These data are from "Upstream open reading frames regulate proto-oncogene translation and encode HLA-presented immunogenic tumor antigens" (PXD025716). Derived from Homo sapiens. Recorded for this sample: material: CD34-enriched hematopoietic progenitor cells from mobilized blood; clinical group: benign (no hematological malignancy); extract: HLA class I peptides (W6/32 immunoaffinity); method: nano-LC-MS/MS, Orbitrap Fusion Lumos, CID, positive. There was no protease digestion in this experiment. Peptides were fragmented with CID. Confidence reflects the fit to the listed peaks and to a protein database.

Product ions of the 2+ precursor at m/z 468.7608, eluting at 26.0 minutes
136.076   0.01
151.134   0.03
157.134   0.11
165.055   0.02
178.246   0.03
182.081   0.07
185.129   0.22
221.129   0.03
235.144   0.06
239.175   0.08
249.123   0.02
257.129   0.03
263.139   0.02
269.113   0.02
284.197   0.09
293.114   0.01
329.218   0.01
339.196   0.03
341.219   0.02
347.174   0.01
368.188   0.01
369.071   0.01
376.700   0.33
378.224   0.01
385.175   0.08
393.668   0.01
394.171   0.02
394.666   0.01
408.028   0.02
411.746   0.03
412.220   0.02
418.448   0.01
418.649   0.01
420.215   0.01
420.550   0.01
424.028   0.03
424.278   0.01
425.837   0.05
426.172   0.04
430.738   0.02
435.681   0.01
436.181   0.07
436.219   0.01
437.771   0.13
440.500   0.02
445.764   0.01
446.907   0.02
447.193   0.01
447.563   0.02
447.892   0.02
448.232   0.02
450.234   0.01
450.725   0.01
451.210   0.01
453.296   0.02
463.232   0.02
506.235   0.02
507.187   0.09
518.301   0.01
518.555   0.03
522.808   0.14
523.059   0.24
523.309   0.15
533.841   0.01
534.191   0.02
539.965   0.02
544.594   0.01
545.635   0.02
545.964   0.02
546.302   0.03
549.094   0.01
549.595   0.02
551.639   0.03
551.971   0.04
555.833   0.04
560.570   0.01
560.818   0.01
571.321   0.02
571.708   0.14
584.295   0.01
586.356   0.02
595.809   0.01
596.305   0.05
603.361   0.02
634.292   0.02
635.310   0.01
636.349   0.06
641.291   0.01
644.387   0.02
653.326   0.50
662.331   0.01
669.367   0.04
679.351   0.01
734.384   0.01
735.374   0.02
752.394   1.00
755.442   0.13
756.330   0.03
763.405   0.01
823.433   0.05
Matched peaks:
752.394 → y7
653.326 → y6
376.700 → y7^2
185.129 → b2
755.442 → b8
157.134 → a2
284.197 → b3
182.081 → y1
596.305 → y5
823.433 → y8
735.374 → y7-NH3
412.220 → y8^2
341.219 → b4
368.188 → y7-NH3^2
136.076 → immonium Y
378.224 → b8^2
293.114 → y2-NH3
734.384 → y7-H2O
635.310 → y6-H2O
Rank 1: LAVGKTGQY
How sure: 99%
PTMs: none
Formula: C42H69N11O13
Calculated mass: 935.5076 Da
From protein: Mitochondrial adenyl nucleotide antiporter SLC25A24 (SLC25A24, Q6NUK1)
Location: 316-324
Precursor neutral mass: 935.507 Da